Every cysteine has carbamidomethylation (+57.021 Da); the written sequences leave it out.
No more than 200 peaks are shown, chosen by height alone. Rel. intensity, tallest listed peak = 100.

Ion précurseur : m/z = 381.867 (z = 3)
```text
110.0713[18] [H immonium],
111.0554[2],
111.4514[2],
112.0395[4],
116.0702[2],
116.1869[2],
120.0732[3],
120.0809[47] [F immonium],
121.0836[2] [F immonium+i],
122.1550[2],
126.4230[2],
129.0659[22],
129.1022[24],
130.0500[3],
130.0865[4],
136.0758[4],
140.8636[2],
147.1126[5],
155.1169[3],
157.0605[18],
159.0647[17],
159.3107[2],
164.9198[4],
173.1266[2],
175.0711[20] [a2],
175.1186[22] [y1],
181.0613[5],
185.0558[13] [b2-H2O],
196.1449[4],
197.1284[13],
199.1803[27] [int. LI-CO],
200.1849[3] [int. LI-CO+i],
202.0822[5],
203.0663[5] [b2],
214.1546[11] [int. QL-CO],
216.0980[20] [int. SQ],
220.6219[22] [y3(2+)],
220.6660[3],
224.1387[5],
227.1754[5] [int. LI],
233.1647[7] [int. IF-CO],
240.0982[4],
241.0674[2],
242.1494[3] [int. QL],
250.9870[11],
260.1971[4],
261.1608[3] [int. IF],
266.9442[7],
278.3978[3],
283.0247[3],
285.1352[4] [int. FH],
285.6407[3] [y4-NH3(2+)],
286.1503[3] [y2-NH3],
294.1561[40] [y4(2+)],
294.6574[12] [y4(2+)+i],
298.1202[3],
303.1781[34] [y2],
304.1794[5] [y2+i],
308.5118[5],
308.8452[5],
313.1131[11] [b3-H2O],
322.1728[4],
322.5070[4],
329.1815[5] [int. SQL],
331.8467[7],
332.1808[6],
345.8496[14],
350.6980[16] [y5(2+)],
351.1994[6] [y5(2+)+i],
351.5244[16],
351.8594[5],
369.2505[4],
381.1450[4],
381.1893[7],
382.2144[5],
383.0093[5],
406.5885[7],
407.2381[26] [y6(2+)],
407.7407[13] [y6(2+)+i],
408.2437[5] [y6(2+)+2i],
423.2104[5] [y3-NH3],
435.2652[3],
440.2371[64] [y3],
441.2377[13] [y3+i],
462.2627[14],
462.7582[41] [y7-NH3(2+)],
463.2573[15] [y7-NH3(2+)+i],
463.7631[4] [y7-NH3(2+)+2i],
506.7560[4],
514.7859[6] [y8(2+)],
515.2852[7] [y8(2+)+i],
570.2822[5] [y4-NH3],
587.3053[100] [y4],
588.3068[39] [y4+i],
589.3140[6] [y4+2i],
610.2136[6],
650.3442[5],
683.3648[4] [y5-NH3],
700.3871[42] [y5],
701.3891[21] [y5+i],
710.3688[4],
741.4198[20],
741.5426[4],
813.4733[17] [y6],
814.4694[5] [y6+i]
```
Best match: N[Deamidated]SQLIFHQR
Certainty: 90%
Also possible: NSQ[Deamidated]LIFHQR (prob. 10%)
Positional isomers that this scan does not fully resolve.
Modified residues: deamidation on N1 | Elemental formula: C50H78N16O15 | Calculated mass: 1142.5833 Da | Share of listed intensity explained: 69% | Backbone bonds with an ion: 8 of 8

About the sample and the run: Sampled organism(s): Homo sapiens. The proteins were cleaved with trypsin. Which fragmentation method? HCD.